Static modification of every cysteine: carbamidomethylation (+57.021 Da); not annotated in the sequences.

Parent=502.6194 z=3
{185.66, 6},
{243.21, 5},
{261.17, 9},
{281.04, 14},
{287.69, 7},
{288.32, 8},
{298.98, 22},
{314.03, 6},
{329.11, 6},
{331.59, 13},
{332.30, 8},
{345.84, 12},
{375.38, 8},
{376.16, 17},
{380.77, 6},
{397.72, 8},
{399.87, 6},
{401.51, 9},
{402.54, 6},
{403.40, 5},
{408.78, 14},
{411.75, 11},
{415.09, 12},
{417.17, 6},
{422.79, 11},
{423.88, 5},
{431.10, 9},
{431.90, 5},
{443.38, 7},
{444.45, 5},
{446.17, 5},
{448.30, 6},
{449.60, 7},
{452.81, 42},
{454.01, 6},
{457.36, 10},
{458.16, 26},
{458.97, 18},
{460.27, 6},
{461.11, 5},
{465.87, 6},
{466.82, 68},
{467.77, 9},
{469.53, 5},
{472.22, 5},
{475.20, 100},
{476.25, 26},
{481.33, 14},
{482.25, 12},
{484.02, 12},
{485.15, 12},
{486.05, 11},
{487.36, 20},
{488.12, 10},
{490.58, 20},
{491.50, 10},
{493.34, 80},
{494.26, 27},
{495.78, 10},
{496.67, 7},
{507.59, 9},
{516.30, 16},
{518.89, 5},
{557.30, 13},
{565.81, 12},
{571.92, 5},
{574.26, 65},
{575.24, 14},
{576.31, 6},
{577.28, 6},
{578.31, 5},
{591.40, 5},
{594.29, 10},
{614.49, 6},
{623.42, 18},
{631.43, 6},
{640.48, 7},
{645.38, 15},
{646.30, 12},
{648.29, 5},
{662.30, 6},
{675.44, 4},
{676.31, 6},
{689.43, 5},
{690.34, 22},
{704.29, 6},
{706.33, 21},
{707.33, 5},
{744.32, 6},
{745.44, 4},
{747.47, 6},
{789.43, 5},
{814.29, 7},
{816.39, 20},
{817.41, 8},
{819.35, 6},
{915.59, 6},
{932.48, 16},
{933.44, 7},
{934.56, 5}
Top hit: ILHNLVGNAVVDNK, 0.99
Chemical formula: C66H112N20O20
Precursor error: +0.1 ppm
Share of listed intensity explained: 40%
Neutral mass: 1504.836 Da
Stretches of unproven order: I1-L5, N13-K14
Peak labels:
261.17 → y2
376.16 → y3
475.20 → y4
574.26 → y5
645.38 → y6
816.39 → y8
408.78 → y8++
591.40 → b5
690.34 → b6
345.84 → b6++
747.47 → b7
932.48 → b9
466.82 → b9++
516.30 → b10++
565.81 → b11++
623.42 → b12++
460.27 → b4-H2O
458.16 → y9++ or y4-NH3
476.25 → y4 isotope
575.24 → y5 isotope
817.41 → y8 isotope
933.44 → b9 isotope

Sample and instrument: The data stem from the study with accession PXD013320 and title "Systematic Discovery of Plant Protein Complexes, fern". This one is from Ceratopteris richardii. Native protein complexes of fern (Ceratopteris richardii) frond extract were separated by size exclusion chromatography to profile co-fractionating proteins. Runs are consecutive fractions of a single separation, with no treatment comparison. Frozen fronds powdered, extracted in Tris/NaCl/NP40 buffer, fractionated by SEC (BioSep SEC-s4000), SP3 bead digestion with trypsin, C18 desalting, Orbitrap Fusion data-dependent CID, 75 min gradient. The sample: run type: fraction series; material: frond extract; extract: native extract, size exclusion chromatography. The protease here was trypsin. Instrument used: Orbitrap Fusion. Fragment m/z values are accurate only to about 0.5.